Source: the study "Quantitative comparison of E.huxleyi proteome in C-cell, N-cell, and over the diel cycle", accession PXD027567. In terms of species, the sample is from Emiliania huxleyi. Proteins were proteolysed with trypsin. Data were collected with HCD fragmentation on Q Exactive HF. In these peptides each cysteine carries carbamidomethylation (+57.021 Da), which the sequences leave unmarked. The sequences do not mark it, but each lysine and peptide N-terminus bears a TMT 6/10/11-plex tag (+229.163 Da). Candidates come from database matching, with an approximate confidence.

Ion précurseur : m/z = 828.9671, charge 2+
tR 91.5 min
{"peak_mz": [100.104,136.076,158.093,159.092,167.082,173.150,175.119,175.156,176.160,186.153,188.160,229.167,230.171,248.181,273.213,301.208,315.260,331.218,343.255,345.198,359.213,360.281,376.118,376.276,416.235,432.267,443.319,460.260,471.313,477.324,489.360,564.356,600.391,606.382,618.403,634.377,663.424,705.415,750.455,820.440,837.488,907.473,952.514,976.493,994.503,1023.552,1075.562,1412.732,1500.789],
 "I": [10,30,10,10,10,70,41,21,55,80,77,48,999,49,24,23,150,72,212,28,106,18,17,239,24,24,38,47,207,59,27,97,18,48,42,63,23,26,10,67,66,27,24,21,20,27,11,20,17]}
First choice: LQYADSSVSTK
Est. probability: 0.99
Modifications: only the fixed ones
Molecular formula: C67[13C]8H123N15[15N]2O24
Bonds covered: 10 of 10
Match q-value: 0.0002
Fragment ions:
ion	m/z
immonium Y	136.076
intact tag	230.171
a1	315.260
b1	343.255
y1	376.276
a2	443.319
b2	471.313
y2	477.324
y3	564.356
a3	606.382
b3	634.377
y4	663.424
b4	705.415
y5	750.455
b5	820.440
y6	837.488
b6	907.473
y7	952.514
b7-H2O	976.493
b7	994.503
y8	1023.552
b8-H2O	1075.562